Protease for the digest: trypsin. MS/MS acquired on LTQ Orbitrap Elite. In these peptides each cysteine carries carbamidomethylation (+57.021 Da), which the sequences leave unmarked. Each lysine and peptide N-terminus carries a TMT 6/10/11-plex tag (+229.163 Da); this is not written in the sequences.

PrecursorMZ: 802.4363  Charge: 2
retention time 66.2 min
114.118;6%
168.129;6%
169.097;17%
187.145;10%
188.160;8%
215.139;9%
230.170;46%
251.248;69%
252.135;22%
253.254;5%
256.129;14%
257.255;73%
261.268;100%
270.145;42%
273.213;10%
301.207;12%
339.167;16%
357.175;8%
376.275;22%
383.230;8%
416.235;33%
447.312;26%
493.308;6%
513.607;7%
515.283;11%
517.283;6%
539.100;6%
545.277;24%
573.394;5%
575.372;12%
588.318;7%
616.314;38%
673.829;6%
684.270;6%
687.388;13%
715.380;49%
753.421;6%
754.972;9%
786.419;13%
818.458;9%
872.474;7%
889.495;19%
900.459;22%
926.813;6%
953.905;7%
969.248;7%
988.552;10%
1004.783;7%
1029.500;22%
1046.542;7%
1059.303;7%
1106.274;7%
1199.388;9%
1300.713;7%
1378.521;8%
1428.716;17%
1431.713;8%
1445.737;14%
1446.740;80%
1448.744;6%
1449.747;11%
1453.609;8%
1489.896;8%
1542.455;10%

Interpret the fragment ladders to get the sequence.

Neutral mass 1602.858 Da (precursor m/z 802.4363, 2+).

From a start of water plus a proton (19.018), the y ions read from the C-terminal end:
y1 376.275: +357.257 = K(+229.16)
y2 447.312: +71.037 = A
y3 575.372: +128.060 = Q
y5 818.458: +243.086 = a gap that fits D + Q, or E + N, or G + W (order open)
y6 889.495: +71.037 = A
Step from the final y ion to the whole peptide (MH+): 714.37 = a gap, not read here

b ions in order from the N-terminus, measured from a proton (1.007):
b1 301.207: +300.200 = A with the terminal +229.16
b2 416.235: +115.028 = D
b3 545.277: +129.042 = E
b4 616.314: +71.037 = A
b5 715.380: +99.066 = V
b6 786.419: +71.039 = A
b7 900.459: +114.040 = N
b8 1029.500: +129.041 = E
MH+ - H2O - last b ion: 556.35 = a gap, not read here

The sequence assigned to this spectrum is ADEAVANEQAK, and its computed mass is 1602.862 Da.

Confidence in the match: 0.99
Annotated peaks: 230.170 [whole tag], 273.213 [a1], 301.207 [b1], 376.275 [y1], 416.235 [b2], 447.312 [y2], 517.283 [a3], 545.277 [b3], 575.372 [y3], 588.318 [a4], 616.314 [b4], 687.388 [y4-NH3], 715.380 [b5], 786.419 [b6], 818.458 [y5], 872.474 [y6-NH3], 889.495 [y6], 900.459 [b7], 1029.500 [b8]